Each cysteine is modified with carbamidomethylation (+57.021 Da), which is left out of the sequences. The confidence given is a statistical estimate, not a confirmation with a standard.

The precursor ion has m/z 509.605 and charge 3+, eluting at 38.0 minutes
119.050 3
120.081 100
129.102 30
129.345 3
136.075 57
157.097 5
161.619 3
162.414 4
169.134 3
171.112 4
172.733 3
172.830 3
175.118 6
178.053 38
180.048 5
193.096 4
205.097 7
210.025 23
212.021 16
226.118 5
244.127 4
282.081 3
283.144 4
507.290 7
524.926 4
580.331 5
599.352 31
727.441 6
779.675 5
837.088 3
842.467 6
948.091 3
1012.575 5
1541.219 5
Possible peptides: {"FGYFGLDKPEVVR": "near certain"}
Mods: none; Molecular formula: C73H107N17O19; Theoretical neutral mass: 1525.7929 Da; Matched intensity: 56%; Backbone bonds with an ion: 7 of 12
Peaks accounted for: 175.118 [y(1)], 599.352 [y(5)], 727.441 [y(6)], 842.467 [y(7)], 1012.575 [y(9)], 580.331 [y(10)^2], 205.097 [b(2)], 171.112 [int GL], 244.127 [int DK], 120.081 [F immonium], 136.075 [Y immonium]

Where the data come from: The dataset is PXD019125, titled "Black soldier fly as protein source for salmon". Source organism: Salmo salar. The protease here was trypsin. How were the spectra acquired? On Q Exactive, using HCD.